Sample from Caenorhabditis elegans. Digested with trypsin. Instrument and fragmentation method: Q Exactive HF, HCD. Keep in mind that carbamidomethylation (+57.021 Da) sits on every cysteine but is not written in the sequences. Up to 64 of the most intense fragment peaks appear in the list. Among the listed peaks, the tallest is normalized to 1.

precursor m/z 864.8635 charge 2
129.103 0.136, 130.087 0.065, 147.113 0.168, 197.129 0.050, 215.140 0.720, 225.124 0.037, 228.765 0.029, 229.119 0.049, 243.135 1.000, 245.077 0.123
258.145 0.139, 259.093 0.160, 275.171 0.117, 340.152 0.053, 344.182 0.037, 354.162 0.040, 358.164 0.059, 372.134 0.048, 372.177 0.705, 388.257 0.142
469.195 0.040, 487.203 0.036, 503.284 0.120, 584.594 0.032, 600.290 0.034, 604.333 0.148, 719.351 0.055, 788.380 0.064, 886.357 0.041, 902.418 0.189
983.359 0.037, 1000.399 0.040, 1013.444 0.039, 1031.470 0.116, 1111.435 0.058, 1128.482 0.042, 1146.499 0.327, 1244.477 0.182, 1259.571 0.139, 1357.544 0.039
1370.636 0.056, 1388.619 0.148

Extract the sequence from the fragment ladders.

The precursor has m/z 864.8635 and charge 2+, which gives a neutral mass of 1727.712 Da.

From the C-terminus, the y series, with water plus one proton (19.018) as its origin:
y1 147.113: +128.095 = K
y2 275.171: +128.058 = Q
y3 388.257: +113.086 = L/I
y4 503.284: +115.027 = D
y5 604.333: +101.049 = T
y6 719.351: +115.018 = D
y7 886.357: +167.006 = S(+79.97)
y8 1000.399: +114.042 = N
y10 1244.477: +244.078 = maybe D + E, or M(+15.99) + P; order not shown
y11 1357.544: +113.067 = L/I
MH+ exceeds the last y ion by 371.18, corresponding to residues not identified by this step

From a start of one proton (1.007), the b ions read from the N-terminal end:
b2 243.135: +242.128 = maybe E + L/I, or K + N; order not shown
b3 372.177: +129.042 = E
b5 600.290: +228.113 = maybe D + L/I, or E + V, or M + P; order not shown

From b 600.290, y 1244.477 and the neutral mass: 115.04 = D
From b 600.290, y 1000.399 and the neutral mass: 129.04 = E

Sequence with mass gaps: [gap 242.128]ELDENS[Phospho]DTDLQK. I and L are not distinguished.

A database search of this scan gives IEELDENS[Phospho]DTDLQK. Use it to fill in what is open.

242.128: IE, 242.127 by calculation
Whole peptide: calculated 1727.714 Da, measured 1727.712.

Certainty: 0.99
Assignments: 129.10 is y1-H2O | 130.09 is y1-NH3 | 147.11 is y1 | 215.14 is a2 | 225.12 is b2-H2O | 229.12 is LD internal | 243.14 is b2 | 245.08 is DE internal | 258.15 is y2-NH3 | 259.09 is EE internal | 275.17 is y2 | 340.15 is ELD-H2O internal | 344.18 is a3 | 354.16 is b3-H2O | 358.16 is ELD internal | 372.18 is b3 | 388.26 is y3 | 487.20 is EELD internal | 503.28 is y4 | 600.29 is b5 | 604.33 is y5 | 719.35 is y6 | 788.38 is y7-H3PO4 | 886.36 is y7 | 902.42 is y8-H3PO4 | 1000.40 is y8 | 1031.47 is y9-H3PO4 | 1111.44 is y9-H2O | 1128.48 is b10-H3PO4 | 1146.50 is y10-H3PO4 | 1244.48 is y10 | 1259.57 is y11-H3PO4 | 1357.54 is y11 | 1388.62 is y12-H3PO4